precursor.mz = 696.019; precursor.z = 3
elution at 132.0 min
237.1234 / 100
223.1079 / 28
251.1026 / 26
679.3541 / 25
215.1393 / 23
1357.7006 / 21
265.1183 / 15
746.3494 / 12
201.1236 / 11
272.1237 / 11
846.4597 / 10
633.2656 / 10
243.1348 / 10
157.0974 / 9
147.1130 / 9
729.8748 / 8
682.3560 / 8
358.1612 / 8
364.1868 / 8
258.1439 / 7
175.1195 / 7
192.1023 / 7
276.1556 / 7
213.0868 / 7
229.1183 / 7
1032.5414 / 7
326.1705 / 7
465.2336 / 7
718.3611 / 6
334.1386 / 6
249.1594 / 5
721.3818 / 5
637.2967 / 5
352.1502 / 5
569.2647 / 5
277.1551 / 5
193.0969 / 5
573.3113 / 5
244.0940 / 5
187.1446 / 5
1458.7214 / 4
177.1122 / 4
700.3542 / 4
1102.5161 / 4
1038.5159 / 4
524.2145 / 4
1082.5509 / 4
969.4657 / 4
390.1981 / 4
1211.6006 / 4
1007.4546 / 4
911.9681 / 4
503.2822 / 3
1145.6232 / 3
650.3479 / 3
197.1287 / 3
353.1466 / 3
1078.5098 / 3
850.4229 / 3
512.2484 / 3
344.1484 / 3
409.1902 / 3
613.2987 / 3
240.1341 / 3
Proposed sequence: TYSYLTPDLWKEEALEK
ID confidence: 99%
Formula: C97H144N20O31
Matched intensity: 70%
Bond coverage: 10 of 16
Taxon: Caenorhabditis elegans
Precursor neutral mass: 2085.035 Da
Order not fixed by the main ion series: T1-Y2, Y4-L5, P7-D8, E12-L15
Peak annotations: {"a2": 237.1234, "internal YS-CO": 223.1079, "internal YS": 251.1026, "y11++": 679.3541, "internal LT": 215.1393, "y11": 1357.7006, "b2": 265.1183, "internal DL-CO": 201.1236, "y7": 846.4597, "internal LE": 243.1348, "y1": 147.1130, "y12++": 729.8748, "internal SYL": 364.1868, "y2-H2O": 258.1439, "y2": 276.1556, "internal PD": 213.0868, "internal DL": 229.1183, "y8": 1032.5414, "internal PDL": 326.1705, "internal SYLT": 465.2336, "y6": 718.3611, "b3-H2O": 334.1386, "internal YL-CO": 249.1594, "b3": 352.1502, "internal YL": 277.1551, "y9++": 573.3113, "internal LT-CO": 187.1446, "y6-H2O": 700.3542, "y9": 1145.6232, "internal LT-H2O": 197.1287, "internal PDLW": 512.2484}

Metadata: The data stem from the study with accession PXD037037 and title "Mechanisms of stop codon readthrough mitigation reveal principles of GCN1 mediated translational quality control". Organisms in this study: Caenorhabditis elegans and Homo sapiens. Proteolytic enzyme: trypsin. The peptide ions were fragmented by HCD; the mass spectrometer was Q Exactive HF.